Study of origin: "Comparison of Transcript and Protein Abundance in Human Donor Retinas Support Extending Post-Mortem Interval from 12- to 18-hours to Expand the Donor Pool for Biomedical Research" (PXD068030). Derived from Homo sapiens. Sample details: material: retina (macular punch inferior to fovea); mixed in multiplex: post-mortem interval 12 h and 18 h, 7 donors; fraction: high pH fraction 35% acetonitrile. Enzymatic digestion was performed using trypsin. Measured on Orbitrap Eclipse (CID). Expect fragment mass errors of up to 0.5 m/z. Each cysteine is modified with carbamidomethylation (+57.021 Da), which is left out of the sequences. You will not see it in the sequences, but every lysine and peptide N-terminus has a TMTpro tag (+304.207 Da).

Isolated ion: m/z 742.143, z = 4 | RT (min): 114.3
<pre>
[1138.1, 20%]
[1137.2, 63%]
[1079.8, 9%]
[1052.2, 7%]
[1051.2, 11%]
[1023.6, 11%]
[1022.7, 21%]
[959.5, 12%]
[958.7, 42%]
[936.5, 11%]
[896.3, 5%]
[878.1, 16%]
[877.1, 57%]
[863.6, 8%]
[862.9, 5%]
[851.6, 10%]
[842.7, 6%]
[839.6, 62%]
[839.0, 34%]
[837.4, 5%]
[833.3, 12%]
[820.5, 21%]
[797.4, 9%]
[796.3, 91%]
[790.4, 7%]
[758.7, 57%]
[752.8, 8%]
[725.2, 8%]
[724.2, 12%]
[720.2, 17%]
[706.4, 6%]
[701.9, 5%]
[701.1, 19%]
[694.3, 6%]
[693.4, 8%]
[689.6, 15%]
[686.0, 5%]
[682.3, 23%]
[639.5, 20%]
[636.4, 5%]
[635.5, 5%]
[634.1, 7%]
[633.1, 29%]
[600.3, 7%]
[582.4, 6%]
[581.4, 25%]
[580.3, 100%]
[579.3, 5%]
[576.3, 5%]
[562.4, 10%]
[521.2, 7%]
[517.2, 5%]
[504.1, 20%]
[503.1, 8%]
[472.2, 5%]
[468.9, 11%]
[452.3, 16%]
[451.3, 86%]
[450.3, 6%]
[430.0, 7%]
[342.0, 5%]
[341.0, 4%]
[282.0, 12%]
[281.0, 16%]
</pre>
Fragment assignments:
451.3  y(1)
580.3  y(2)
693.4  y(3)
851.6  y(12)++
837.4  b(5)
936.5  b(6)
468.9  b(6)++
689.6  b(10)++
820.5  b(12)++
877.1  b(13)++
958.7  b(14)++
1022.7  b(15)++
1051.2  b(16)++
1079.8  b(17)++
1137.2  b(18)++
562.4  y(2)-H2O
790.4  y(4)-H2O
452.3  y(1) iso1
581.4  y(2) iso1
Leading candidate: SGTTWVSQILDM[Oxidation]IYQGGDLEK (highly likely)
Chemical formula: C119[13C]14H211N27[15N]4O42S | Calculated mass: 2964.5400 Da | Intensity explained: 45% | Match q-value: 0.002 | Observed mass: 2964.543 Da